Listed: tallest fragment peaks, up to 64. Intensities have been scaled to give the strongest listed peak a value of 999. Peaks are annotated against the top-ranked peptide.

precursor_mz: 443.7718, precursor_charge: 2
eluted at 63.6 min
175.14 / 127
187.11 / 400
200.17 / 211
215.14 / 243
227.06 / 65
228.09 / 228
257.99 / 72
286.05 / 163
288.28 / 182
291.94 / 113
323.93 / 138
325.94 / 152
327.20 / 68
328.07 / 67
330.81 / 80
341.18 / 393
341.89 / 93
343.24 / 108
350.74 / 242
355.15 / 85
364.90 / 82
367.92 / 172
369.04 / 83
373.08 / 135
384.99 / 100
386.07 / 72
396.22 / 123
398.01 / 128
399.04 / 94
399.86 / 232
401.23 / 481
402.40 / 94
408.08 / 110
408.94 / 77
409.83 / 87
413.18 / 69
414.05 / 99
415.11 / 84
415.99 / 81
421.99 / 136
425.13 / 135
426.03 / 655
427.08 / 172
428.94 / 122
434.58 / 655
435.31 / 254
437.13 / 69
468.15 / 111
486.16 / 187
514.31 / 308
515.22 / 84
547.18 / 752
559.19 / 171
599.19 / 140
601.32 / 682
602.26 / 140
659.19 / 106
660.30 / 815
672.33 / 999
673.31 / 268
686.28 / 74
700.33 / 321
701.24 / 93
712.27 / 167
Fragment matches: y1 175.14, y2 288.28, y3 401.23, y4 514.31, y5 601.32, y6 700.33, y6²⁺ 350.74, b2 187.11, b3 286.05, b4 373.08, b5 486.16, b6 599.19, b7 712.27, b5-H2O 468.15, a3 257.99, prec-H2O²⁺ 434.58, y3+i 402.40, y4+i 515.22, y5+i 602.26, y6+i 701.24
Best hit: ADVSLILR - very strong
Modified residues: none | Formula: C39H71N11O12 | Theoretical neutral mass: 885.5284 Da | Mass error: +0.8 ppm | Share of listed intensity explained: 36% | Species: Escherichia coli | Observed mass: 885.529 Da

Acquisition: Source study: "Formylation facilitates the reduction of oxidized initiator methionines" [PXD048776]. This one is from Escherichia coli. Proteolysis: trypsin. Fragmentation technique: CID. Fragments were measured at unit resolution, so match them within 0.5 m/z.